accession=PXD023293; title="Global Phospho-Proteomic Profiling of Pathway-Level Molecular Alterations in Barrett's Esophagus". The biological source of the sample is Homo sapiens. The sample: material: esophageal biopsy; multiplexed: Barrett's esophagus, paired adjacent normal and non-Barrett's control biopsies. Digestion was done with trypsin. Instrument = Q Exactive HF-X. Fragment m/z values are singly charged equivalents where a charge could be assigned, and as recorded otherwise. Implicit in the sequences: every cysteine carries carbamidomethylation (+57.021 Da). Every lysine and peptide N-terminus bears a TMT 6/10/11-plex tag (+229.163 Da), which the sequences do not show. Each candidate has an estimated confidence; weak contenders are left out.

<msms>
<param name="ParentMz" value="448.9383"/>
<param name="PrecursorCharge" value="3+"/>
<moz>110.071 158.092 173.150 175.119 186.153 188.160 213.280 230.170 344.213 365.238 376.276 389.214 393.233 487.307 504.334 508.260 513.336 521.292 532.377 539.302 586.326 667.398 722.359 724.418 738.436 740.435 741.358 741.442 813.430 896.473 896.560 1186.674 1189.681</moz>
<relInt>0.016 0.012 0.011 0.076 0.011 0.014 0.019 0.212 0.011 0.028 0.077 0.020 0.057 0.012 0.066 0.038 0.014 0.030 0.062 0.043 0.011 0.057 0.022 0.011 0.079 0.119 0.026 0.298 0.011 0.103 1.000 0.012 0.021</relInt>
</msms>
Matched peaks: 158.092 [y1-NH3]; 175.119 [y1]; 230.170 [tag ion]; 344.213 [b1]; 532.377 [y2]; 813.430 [b6]
Proposed peptide: NLSGPDKR
Confidence in the match: 90%
Molecular formula: C52[13C]8H103N15[15N]2O17
Theoretical neutral mass: 1343.7927 Da
Intensity explained: 15%
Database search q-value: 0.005
Source protein: Vasorin (VASN, Q6EMK4)
Species: Homo sapiens
Order not shown by the fragments: L2-D6